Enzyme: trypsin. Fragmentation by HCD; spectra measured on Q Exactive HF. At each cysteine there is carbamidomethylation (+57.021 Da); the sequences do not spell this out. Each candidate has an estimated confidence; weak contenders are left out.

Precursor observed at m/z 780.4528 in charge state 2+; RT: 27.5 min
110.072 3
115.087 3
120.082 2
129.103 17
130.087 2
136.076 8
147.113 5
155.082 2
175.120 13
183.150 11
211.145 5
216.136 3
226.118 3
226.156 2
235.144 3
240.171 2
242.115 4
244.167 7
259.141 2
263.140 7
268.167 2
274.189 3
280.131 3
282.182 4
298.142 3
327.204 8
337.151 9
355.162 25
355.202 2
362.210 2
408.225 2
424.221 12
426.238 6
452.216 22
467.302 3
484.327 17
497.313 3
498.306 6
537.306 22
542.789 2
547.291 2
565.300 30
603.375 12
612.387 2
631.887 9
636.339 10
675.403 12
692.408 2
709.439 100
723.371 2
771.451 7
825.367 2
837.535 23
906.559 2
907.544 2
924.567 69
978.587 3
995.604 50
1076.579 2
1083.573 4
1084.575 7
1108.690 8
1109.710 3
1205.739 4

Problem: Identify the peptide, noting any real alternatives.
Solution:
* [Gln->pyro-Glu]-QVSGPLASKPQPIVR (99%)

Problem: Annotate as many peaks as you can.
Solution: 175.12 y1, 274.19 y2, 484.33 y4, 612.39 y5, 709.44 y6, 837.54 y7, 924.57 y8, 995.60 y9, 498.31 y9++, 1108.69 y10, 1205.74 y11, 603.38 y11++, 631.89 y12++, 675.40 y13++, 298.14 b3, 355.16 b4, 452.22 b5, 565.30 b6, 636.34 b7, 723.37 b8, 426.24 b9++, 1076.58 b11, 467.30 y4-NH3, 692.41 y6-NH3, 906.56 y8-H2O, 907.54 y8-NH3, 978.59 y9-NH3, 280.13 b3-H2O, 337.15 b4-H2O, 547.29 b6-H2O, 424.22 a5, 537.31 a6, 771.45 precursor-H2O++, 155.08 internal-GP, 183.15 internal-PL-CO, 211.15 internal-PL, 216.14 internal-SK, 226.12 internal-PQ, 226.16 internal-KP, 242.12 internal-SGP, 268.17 internal-GPL, 282.18 internal-PLA, 355.20 internal-SGPL, 497.31 internal-PLASK

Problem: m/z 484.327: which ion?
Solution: m/z 484.327 represents y4, namely the last 4 residues (PIVR), charge 1+.

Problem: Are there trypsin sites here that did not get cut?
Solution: The peptide contains none.

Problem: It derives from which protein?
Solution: Sex hormone-binding globulin (SHBG, A0A452QA18, Ursus americanus), residues 157 to 171 (not unique: other genes encoding it, 1).